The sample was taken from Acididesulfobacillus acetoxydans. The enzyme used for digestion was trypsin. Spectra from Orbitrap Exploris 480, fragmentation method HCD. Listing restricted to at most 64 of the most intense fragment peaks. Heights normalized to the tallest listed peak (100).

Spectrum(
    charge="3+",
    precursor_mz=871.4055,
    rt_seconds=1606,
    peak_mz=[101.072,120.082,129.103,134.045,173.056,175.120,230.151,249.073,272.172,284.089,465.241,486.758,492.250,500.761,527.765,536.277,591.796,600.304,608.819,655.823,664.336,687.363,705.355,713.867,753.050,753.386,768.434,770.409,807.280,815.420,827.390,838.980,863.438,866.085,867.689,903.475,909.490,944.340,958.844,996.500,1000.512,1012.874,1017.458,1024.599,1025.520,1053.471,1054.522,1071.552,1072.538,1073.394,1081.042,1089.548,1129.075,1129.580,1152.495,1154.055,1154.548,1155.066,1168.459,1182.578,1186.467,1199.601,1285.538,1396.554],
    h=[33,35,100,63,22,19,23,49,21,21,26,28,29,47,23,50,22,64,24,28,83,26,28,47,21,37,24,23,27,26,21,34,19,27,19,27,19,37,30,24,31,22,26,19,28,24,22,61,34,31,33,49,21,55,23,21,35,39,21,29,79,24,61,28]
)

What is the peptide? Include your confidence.
TKKEAEQNAAQQVLEHWGEEGDD
P(correct): 99%

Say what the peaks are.
134.045 y1+ | 249.073 y2+ | 807.280 y7+ | 944.340 y8+ | 1073.394 y9+ | 1186.467 y10+ | 1285.538 y11+ | 230.151 b2+ | 687.363 b6+ | 815.420 b7+ | 465.241 b8++ | 1000.512 b9+ | 500.761 b9++ | 1071.552 b10+ | 536.277 b10++ | 1199.601 b11+ | 600.304 b11++ | 664.336 b12++ | 713.867 b13++ | 770.409 b14++ | 903.475 b16++ | 996.500 b17++ | 1089.548 b19++ | 1154.055 b20++ | 1182.578 b21++ | 1168.459 y10-H2O+ | 1396.554 y12-NH3+ | 492.250 b9-NH3++ | 1054.522 b10-NH3+ | 527.765 b10-NH3++ | 591.796 b11-NH3++ | 655.823 b12-NH3++ | 705.355 b13-NH3++ | 173.056 int(GD) | 101.072 imm(Q) | 1154.548 b20++ isotope

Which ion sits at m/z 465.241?
The m/z 465.241 peak is b8++, meaning the first 8 residues (TKKEAEQN), charge 2+.

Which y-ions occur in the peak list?
y1, y2, y7, y8, y9, y10 and y11.